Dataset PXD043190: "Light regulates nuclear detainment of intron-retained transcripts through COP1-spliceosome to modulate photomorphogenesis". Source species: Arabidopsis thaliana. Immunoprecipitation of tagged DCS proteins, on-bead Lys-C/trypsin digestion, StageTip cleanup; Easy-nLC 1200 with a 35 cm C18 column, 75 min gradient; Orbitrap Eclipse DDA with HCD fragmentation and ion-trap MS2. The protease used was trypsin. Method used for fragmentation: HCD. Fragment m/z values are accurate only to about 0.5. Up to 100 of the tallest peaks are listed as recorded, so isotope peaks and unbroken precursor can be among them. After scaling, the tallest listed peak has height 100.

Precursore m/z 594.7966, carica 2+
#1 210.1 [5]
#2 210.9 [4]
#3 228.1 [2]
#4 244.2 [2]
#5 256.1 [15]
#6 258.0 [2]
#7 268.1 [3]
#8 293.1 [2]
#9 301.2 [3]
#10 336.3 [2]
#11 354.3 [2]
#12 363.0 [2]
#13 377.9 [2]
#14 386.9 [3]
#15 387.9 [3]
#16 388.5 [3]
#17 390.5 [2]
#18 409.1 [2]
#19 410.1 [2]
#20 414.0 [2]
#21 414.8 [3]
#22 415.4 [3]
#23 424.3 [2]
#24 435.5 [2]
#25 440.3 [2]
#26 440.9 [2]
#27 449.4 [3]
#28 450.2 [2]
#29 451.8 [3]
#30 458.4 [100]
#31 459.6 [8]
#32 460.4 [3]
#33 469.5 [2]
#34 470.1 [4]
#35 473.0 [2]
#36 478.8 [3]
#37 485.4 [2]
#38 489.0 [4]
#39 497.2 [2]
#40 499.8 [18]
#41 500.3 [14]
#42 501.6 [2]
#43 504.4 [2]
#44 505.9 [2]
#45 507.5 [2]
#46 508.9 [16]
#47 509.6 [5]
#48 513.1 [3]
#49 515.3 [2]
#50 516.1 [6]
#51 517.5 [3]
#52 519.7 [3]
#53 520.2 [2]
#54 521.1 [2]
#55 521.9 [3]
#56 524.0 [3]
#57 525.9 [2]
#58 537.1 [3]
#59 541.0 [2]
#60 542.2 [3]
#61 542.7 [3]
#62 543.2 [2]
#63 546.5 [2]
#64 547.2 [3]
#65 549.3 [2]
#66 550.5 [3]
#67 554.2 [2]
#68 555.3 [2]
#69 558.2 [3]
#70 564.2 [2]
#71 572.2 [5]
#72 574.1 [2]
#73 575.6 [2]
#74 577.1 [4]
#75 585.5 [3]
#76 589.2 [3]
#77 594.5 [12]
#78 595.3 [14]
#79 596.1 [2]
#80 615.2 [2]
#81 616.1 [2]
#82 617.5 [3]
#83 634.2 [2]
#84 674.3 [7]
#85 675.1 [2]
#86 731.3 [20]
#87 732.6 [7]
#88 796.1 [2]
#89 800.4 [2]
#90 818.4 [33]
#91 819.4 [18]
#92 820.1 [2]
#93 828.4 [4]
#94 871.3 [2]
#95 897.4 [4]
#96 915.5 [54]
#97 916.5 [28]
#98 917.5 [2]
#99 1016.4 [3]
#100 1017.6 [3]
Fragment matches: 244.2 y2 +PK, 301.2 y3 +G, 674.3 y8, 731.3 y9 +G, 818.4 y10 +S, 915.5 y11 +P, 508.9 y12++ +T, 515.3 b6, 572.2 b7 +G, 897.4 y11-H2O, 499.8 y12-H2O++, 256.1 b3-H2O, 497.2 b6-H2O, 554.2 b7-H2O, 458.4 y11++ or b5, 675.1 y8 M+1, 819.4 y10 M+1, 916.5 y11 M+1
Proposed peptide: ATTPSGGTGASGPK
Match confidence: 0.99
PTMs: none | Chemical formula: C48H81N15O20 | Theoretical neutral mass: 1187.5782 Da | Explained intensity: 57% | Bonds covered: 8 of 13 | Protein's organism: Arabidopsis thaliana | Peptide ends: one end was not made by the enzyme | Order taken from the database: A1-T2, T8-S11, P13-K14